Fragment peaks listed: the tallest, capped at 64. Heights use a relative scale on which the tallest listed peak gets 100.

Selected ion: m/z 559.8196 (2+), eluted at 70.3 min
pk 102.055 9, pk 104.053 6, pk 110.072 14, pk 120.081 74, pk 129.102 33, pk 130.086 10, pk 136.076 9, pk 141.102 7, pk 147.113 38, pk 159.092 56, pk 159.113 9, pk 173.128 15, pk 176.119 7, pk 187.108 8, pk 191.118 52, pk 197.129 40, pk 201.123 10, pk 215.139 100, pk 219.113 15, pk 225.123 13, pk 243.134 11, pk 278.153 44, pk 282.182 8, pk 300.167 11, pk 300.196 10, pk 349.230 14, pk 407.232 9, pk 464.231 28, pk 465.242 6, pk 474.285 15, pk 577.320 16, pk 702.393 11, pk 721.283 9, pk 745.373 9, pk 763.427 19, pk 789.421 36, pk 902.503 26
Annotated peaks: 102.06: a(1) | 104.05: imm(M) | 129.10: y(1)-H2O | 130.09: y(1)-NH3 | 147.11: y(1) | 159.09: imm(W) | 159.11: internal SV-CO | 173.13: internal LS-CO | 187.11: internal SV | 201.12: internal LS | 215.14: a(2) | 225.12: b(2)-H2O | 243.13: b(2) | 278.15: y(2) | 464.23: y(3) | 577.32: y(4)
First choice: ELLSVLWMK
Posterior probability: 99%
Mods: none
Theoretical neutral mass: 1117.6206 Da
Error: +3.7 ppm
Source protein: Site-specific DNA-methyltransferase (FUT82_12495, A0AAE6IV25)
Location: 606-614
Order taken from the database: E1-L2, L3-V5

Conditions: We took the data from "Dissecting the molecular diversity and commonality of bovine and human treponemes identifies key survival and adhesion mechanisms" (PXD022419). Sample details: material: cell pellet. Proteins were digested with trypsin. Analysis was carried out on Q Exactive.